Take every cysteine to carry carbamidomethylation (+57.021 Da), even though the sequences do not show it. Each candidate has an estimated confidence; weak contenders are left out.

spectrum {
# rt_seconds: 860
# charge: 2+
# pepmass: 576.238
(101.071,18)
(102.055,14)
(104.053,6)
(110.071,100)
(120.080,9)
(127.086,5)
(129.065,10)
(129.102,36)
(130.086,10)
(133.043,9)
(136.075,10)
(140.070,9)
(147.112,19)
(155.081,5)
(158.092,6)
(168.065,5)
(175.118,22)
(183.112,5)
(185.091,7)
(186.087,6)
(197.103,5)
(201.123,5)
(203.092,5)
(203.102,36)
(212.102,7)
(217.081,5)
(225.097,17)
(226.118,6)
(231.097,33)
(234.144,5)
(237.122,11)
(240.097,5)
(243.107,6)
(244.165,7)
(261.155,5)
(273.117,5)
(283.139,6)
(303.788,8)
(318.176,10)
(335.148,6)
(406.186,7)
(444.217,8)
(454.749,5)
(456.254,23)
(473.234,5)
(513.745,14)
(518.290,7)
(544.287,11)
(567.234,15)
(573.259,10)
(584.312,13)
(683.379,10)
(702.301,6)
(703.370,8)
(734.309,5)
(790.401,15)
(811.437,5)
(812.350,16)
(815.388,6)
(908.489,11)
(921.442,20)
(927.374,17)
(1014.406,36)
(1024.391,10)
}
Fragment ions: 110.07 -> imm. H, 120.08 -> imm. F, 133.04 -> imm. C(cam), 158.09 -> y1-17, 175.12 -> y1, 197.10 -> a2, 225.10 -> b2, 406.19 -> y3, 567.23 -> prec-18(2+), 812.35 -> y6, 927.37 -> y7, 1014.41 -> y8
What it could be:
#1 HSDCFVCAR [99%]
Chemical formula: C46H70N16O15S2 | Monoisotopic mass: 1150.4648 Da | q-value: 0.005 | Order taken from the database: C4-V6, C7-A8

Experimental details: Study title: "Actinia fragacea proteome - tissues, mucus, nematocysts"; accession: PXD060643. The biological source of the sample is Actinia fragacea. Proteome survey of the sea anemone Actinia fragacea, comparing the venomous nematocyst extract with four tissues (acrorhagi, tentacles, mesenteric filaments, column) and mucus secretion. Nematocysts were isolated from pooled tentacles of specimen batches, and tissues and mucus were dissected from three specimens, to catalogue toxins, antimicrobial peptides and other bioactive proteins. Experimental condition: extract: SDT buffer protein extract, trypsin digest. Proteolysis was carried out with trypsin. Instrument: Q Exactive HF, HCD.